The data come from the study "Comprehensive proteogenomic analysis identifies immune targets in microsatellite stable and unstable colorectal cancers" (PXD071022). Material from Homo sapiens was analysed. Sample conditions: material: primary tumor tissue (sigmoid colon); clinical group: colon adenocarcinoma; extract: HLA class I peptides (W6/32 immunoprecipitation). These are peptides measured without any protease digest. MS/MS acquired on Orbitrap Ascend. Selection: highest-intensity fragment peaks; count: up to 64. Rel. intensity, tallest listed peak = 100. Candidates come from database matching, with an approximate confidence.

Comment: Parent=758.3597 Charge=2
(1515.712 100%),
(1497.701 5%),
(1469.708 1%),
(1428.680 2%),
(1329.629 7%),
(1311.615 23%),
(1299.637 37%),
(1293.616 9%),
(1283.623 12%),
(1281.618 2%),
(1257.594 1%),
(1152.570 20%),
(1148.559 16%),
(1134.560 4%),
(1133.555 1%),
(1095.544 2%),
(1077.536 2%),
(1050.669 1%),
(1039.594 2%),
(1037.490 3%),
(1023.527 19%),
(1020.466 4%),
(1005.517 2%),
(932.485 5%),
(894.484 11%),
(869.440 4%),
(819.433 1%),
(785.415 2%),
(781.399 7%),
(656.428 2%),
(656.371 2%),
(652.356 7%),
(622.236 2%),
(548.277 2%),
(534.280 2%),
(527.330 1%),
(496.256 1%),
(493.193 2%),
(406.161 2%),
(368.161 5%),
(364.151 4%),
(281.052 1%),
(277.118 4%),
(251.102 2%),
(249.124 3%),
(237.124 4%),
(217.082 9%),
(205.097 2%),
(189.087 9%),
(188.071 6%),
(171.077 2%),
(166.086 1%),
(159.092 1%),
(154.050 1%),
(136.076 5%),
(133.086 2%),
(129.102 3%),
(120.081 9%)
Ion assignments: y1 +W = 205.097, y2 +Y = 368.161, y3 +K = 496.256, y4 +R = 652.356, y5 +E = 781.399, y6 +L = 894.484, y7 +E = 1023.527, y8 +E = 1152.570, y9 +F = 1299.637, y10 +E = 1428.680, b2 +SE = 217.082, b3 +F = 364.151, b4 +E = 493.193, b5 +E = 622.236, b8 +LER = 1020.466, b9 +K = 1148.559, b10 +Y = 1311.615, y7-H2O = 1005.517, y8-H2O = 1134.560, y9-H2O = 1281.618, b10-H2O = 1293.616, a2 = 189.087, a10 = 1283.623, parent = 1515.712, EF-CO internal = 249.124, EF internal = 277.118, EFE internal = 406.161, LERK internal = 527.330, immonium F = 120.081, immonium Y = 136.076, immonium W = 159.092
Proposed sequence: SEFEELERKYW - 0.99
PTMs: none
Elemental formula: C70H98N16O22
Precursor error: +0.5 ppm
Measured neutral mass: 1514.705 Da
Order taken from the database: none